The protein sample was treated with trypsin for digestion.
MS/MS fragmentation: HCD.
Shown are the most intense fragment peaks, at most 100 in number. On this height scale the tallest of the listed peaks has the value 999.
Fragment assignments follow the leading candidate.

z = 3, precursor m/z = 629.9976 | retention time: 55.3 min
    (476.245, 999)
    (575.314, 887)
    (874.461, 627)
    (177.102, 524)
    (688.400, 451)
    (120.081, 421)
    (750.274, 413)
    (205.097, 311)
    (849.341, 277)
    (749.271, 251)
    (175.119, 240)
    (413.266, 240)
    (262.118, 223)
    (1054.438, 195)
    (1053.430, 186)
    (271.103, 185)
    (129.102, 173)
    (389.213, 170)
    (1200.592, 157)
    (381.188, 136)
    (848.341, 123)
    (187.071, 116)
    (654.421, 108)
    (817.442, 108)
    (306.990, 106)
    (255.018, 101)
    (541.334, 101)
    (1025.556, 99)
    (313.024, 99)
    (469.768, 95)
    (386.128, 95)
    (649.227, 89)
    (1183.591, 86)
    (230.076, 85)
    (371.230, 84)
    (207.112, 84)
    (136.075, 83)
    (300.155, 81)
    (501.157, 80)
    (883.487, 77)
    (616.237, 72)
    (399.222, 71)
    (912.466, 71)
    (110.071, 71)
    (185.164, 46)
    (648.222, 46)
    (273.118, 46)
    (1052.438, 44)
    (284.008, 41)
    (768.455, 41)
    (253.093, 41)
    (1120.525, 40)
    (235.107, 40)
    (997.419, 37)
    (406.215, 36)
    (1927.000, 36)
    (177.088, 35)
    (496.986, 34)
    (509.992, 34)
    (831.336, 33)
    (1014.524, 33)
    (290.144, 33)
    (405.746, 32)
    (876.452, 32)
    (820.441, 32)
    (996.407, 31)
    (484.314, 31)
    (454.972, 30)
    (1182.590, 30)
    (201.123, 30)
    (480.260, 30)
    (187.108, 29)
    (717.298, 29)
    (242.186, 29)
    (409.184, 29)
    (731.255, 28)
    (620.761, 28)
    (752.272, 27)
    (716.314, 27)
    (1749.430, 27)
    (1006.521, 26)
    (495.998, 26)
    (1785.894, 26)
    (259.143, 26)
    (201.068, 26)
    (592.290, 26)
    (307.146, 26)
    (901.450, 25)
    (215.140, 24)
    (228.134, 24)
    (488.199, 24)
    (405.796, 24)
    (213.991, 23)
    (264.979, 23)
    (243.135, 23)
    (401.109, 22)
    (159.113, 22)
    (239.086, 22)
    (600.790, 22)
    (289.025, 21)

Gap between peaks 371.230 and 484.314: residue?
Peak-to-peak difference 113.084; matches leucine or isoleucine (L/I), residue mass 113.084.

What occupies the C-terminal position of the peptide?
Arginine, written R.

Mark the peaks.
175.119: y1, 242.186: b2, 273.118: y2-NH3, 290.144: y2, 300.155: int ELG, 371.230: b3, 389.213: y3, 399.222: int GELV, 476.245: y4, 484.314: b4, 541.334: b5, 575.314: y5, 592.290: b11-NH3++, 600.790: b11++, 654.421: b6, 688.400: y6, 768.455: b7, 817.442: y7, 874.461: y8, 883.487: b8, 1014.524: b9, 1120.525: y10, 1182.590: b11-H2O, 1200.592: b11

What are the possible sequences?
LKELGINN(+0.98)MGELVSVDR 98%

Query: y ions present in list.
y1, y2, y3, y4, y5, y6, y7, y8 and y10.

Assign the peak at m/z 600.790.
You are looking at b11++ at m/z 600.790, which corresponds to the first 11 residues (LKELGINNMGE), charge 2+.

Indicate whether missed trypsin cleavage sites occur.
The missed-cleavage count is 1, with no cut after K2.

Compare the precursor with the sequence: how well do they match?
Expected m/z 629.9997; deviation -3.3 ppm.